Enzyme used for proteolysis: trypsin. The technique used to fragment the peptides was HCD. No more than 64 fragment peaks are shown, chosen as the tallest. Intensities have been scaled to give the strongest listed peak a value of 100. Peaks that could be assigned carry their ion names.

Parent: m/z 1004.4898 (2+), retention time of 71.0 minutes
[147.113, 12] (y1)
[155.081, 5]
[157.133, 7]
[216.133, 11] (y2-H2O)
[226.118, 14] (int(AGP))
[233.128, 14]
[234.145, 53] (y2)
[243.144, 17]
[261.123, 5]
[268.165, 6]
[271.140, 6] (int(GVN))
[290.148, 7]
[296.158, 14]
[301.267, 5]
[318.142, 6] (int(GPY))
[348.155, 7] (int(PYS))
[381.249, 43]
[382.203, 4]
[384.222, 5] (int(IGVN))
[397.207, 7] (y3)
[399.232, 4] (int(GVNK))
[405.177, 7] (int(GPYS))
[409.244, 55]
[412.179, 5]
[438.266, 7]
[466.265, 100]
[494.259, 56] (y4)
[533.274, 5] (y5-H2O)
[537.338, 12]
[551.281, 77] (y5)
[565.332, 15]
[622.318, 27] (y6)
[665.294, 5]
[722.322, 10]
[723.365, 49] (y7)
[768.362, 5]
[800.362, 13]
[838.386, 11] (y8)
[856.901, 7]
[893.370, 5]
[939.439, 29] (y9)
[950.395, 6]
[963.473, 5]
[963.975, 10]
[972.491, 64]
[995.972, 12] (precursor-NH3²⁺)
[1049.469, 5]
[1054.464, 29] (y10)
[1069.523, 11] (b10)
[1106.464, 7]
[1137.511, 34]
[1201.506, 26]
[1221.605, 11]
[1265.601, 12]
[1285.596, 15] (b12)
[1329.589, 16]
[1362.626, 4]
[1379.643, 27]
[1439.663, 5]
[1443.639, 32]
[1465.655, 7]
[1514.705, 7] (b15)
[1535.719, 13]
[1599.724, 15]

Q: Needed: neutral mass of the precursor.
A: Mass (neutral) 2006.965 Da, computed as (m/z − 1.00728) × 2.

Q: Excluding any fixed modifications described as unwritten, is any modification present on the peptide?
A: Affirmative: cyclisation to pyroglutamate on the N-terminus.

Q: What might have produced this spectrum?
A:
* [Gln->pyro-Glu]-QLSIGVNKMDTDTAGPYSK: 99%

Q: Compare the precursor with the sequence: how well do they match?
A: Taking 1004.4882 as the calculated m/z, the error equals +1.6 ppm.